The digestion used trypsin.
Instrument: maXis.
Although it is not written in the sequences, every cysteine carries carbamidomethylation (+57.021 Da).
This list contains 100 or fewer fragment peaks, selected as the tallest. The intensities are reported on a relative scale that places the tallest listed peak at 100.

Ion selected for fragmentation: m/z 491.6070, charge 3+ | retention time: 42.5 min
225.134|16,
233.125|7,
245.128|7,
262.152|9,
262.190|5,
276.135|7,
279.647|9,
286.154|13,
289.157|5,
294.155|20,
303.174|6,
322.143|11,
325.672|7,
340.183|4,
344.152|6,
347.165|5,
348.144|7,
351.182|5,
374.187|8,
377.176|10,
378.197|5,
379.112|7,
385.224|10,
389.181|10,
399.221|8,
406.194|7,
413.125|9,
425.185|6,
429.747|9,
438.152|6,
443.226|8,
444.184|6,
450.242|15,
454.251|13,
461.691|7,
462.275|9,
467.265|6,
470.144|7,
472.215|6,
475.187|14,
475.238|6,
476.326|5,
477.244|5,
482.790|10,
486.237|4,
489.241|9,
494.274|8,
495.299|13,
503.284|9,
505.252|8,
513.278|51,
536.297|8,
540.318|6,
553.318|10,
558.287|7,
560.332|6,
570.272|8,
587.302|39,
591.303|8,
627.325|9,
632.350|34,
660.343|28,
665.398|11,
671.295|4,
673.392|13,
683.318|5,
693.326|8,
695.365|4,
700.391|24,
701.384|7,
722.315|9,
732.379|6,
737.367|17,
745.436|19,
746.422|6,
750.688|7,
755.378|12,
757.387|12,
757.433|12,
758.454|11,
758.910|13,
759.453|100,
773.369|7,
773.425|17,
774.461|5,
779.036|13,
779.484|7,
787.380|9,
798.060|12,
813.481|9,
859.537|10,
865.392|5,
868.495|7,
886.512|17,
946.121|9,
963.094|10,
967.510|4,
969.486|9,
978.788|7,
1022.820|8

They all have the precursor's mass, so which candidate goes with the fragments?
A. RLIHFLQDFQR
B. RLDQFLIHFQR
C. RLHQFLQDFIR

RLDQFLIHFQR, listed as B.

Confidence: 0.99
Fragment matches: 286.15 = y2-NH3, 294.16 = y4^2, 303.17 = y2, 385.22 = b3, 450.24 = y3, 503.28 = b8-H2O^2, 513.28 = b4, 536.30 = y8-NH3^2, 570.27 = y4-NH3, 587.30 = y4, 632.35 = a5, 660.34 = b5, 700.39 = y5, 745.44 = a6, 773.43 = b6, 813.48 = y6, 868.50 = b7-H2O, 886.51 = b7